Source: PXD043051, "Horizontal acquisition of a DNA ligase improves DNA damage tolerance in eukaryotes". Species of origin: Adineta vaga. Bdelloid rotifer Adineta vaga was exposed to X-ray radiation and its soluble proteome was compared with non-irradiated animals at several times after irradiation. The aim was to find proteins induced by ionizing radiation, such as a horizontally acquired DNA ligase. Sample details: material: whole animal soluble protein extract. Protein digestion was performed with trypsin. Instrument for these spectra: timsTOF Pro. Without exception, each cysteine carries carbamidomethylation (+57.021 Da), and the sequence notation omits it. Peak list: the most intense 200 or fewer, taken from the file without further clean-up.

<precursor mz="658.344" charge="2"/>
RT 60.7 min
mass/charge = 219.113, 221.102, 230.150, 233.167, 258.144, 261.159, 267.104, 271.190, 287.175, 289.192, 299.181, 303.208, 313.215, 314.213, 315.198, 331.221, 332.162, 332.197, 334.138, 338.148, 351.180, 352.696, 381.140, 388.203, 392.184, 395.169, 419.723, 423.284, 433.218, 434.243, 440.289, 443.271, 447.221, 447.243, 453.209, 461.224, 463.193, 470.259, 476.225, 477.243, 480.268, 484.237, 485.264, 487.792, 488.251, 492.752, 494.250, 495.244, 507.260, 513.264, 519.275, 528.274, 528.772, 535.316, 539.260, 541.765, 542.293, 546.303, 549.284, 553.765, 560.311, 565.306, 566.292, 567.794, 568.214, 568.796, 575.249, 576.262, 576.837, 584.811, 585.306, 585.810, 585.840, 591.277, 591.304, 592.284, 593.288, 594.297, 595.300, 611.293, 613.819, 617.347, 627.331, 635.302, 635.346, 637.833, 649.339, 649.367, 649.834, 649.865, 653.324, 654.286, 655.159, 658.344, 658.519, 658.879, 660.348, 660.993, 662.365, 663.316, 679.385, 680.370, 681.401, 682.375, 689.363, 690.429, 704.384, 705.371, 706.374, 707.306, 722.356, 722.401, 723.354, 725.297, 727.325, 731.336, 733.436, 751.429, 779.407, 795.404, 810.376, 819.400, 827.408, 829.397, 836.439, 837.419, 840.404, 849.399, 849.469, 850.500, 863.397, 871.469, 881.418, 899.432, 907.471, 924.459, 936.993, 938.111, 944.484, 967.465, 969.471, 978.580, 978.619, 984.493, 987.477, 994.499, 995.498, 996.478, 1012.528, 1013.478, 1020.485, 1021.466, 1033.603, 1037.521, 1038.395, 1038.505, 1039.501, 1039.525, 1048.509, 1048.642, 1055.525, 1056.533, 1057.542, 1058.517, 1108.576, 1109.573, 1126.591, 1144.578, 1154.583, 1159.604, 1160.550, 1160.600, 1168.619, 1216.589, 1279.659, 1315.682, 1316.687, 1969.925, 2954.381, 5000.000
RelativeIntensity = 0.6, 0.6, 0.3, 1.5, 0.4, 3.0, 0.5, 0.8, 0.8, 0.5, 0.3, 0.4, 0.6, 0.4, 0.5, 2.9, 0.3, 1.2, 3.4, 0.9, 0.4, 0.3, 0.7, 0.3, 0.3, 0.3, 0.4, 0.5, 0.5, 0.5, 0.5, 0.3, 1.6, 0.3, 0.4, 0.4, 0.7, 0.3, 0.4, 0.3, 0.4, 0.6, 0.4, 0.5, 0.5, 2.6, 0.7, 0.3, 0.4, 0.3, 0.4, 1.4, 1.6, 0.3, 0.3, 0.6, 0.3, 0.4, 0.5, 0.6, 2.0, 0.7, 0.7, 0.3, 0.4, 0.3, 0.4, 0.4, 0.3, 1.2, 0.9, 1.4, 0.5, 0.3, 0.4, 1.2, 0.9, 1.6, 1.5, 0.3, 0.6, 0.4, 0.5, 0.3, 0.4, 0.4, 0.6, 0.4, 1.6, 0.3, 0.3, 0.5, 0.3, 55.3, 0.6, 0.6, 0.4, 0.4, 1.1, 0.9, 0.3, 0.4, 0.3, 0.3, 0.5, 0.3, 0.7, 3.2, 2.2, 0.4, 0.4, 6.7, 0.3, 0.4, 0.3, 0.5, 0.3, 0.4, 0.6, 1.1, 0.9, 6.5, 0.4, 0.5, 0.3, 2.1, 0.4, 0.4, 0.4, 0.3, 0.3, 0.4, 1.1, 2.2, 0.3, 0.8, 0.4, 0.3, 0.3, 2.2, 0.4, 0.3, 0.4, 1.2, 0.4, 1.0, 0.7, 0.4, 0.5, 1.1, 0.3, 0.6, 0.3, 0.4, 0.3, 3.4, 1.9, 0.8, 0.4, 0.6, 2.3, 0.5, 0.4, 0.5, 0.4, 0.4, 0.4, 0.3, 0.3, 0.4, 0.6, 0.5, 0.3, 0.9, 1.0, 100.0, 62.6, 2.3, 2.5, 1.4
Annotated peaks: 331.221 y2 +RR, 722.401 y5 +LYD, 837.419 y6 +D, 984.493 y7 +F, 492.752 y7^2, 1055.525 y8 +A, 528.274 y8^2, 1168.619 y9 +L, 584.811 y9^2, 261.159 b2 +FL, 332.197 b3 +A, 594.297 b5 +FD, 591.304 y4-18, 592.284 y4-17, 704.384 y5-18, 705.371 y5-17, 352.696 y5-18^2, 819.400 y6-18, 484.237 y7-17^2, 1037.521 y8-18, 1038.505 y8-17, 689.363 b6-18, 967.465 b8-18, 233.167 a2, 649.339 prec-18^2, 649.834 prec-17^2, 658.344 prec^2, 1315.682 prec, 334.138 int AFD, 392.184 int DLY, 528.772 y8^2+i, 593.288 y4-17+i, 706.374 y5-17+i, 1039.501 y8-17+i, 1056.533 y8+i, 1057.542 y8+2i, 1316.687 prec+i
Candidate sequences: {"FLAFDLYDRR": "confident"}
Elemental formula: C62H90N16O16
Matched intensity: 78%
Backbone bonds with an ion: 6 of 9
Order not fixed by the main ion series: L6-D8